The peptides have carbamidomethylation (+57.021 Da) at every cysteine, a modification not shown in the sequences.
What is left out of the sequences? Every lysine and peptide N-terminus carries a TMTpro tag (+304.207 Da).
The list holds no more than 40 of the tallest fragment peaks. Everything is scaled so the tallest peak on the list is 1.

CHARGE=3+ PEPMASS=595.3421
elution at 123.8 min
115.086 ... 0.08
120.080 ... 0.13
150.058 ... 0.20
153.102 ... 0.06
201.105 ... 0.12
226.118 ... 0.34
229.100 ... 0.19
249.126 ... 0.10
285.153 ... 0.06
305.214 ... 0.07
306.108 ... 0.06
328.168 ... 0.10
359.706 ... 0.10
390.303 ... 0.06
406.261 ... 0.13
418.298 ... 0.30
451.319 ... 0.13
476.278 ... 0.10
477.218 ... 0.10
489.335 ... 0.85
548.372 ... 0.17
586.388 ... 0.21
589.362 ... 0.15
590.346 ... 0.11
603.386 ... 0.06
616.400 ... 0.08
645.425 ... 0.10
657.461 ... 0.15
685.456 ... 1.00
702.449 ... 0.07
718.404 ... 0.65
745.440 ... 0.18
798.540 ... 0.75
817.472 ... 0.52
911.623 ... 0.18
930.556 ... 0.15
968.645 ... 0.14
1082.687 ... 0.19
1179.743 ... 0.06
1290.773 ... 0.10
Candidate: LAPVLLGNPQPMVM, secure
Molecular formula: C75[13C]7H139N17[15N]2O20S2; Monoisotopic mass: 1783.0061 Da; Precursor mass error: -0.9 ppm; Explained intensity: 64%; Source protein: Anaphase-promoting complex subunit 1 (Anapc1, P53995); Residues: 1931-1944; Protein's organism: Mus musculus; Precursor neutral mass: 1783.004 Da
Interpreted peaks: y(1)+ 150.058, int(PM-CO) 201.105, int(PQ) 226.118, int(PM) 229.100, y(2)+ 249.126, int(LGN) 285.153, intact tag 305.214, int(PMV) 328.168, a(1)+ 390.303, b(1)+ 418.298, y(4)+ 477.218, b(2)+ 489.335, b(3)+ 586.388, a(4)+ 657.461, b(4)+ 685.456, b(5)+ 798.540, b(6)+ 911.623, b(7)+ 968.645, b(8)+ 1082.687, b(9)+ 1179.743, b(10)-NH3+ 1290.773

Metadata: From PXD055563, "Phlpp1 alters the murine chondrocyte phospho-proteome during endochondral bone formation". Organism: Mus musculus. The proteins underwent trypsin digestion. The mass spectrometer was Orbitrap Fusion Lumos.